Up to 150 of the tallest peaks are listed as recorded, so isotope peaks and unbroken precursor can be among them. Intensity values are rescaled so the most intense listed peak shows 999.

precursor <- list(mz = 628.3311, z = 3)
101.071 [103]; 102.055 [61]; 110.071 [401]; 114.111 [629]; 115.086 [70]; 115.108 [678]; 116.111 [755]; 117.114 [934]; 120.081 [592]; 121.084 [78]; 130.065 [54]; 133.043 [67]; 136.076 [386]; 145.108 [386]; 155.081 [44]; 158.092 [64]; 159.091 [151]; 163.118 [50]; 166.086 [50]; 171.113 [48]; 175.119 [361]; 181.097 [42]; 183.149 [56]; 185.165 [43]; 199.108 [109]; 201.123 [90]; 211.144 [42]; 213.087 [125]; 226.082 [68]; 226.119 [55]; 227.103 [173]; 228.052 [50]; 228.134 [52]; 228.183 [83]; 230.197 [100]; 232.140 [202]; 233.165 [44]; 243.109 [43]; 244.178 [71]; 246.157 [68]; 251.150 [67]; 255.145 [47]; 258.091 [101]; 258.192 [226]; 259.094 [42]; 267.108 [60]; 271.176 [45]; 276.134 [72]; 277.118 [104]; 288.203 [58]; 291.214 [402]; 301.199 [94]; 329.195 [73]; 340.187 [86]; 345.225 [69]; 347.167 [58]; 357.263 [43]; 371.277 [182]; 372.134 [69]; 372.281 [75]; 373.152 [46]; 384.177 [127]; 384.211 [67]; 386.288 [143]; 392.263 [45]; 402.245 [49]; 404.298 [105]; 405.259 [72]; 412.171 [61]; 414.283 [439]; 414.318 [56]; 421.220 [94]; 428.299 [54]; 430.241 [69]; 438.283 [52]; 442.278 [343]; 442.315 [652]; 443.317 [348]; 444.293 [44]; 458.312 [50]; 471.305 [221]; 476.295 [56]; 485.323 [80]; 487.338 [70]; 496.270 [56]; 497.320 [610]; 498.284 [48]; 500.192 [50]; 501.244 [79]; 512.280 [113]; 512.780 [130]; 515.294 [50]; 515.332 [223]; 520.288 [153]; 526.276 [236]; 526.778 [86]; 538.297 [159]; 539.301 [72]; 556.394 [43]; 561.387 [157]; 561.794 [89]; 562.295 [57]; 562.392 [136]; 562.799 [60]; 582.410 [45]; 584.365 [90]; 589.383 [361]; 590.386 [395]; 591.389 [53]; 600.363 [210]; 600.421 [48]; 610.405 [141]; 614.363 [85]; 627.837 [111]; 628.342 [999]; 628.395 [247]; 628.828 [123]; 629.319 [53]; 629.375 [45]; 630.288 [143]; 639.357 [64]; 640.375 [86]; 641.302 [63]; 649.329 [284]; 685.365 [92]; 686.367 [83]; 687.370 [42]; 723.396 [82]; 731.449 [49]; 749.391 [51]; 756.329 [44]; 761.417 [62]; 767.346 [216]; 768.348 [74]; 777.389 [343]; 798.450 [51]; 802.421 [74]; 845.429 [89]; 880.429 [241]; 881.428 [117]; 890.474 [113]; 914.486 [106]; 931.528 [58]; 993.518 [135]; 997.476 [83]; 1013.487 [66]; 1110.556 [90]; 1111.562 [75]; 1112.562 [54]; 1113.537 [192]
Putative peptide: [iTRAQ4plex]-FEVEQLILHEYYR
Estimated confidence: high, 99%
Close rivals: n/a
Error: -1.7 ppm
Matched intensity: 35%
Organism: Mus musculus
Peaks accounted for: imm(Q) = 101.071, imm(E) = 102.055, imm(H) = 110.071, reporter ion = 114.111, reporter ion = 115.108, reporter ion = 116.111, reporter ion = 117.114, imm(F) = 120.081, imm(F) isotope = 121.084, imm(Y) = 136.076, intact tag = 145.108, y1-NH3 = 158.092, y1 = 175.119, y5^2 = 384.177, b2 = 421.220, y3 = 501.244, b3 = 520.288, y4 = 630.288, b4 = 649.329, a5 = 749.391, y5 = 767.346, y5 isotope = 768.348, b5 = 777.389, y6 = 880.429, y6 isotope = 881.428, b6 = 890.474, y7 = 993.518

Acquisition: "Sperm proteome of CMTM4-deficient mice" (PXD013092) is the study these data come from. Derived from Mus musculus. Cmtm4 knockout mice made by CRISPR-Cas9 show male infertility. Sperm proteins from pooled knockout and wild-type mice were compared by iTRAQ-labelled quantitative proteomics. Recorded for this sample: material: sperm; itraq mix: Cmtm4 knockout and wild type. Proteolysis: trypsin. Data acquired on Q Exactive.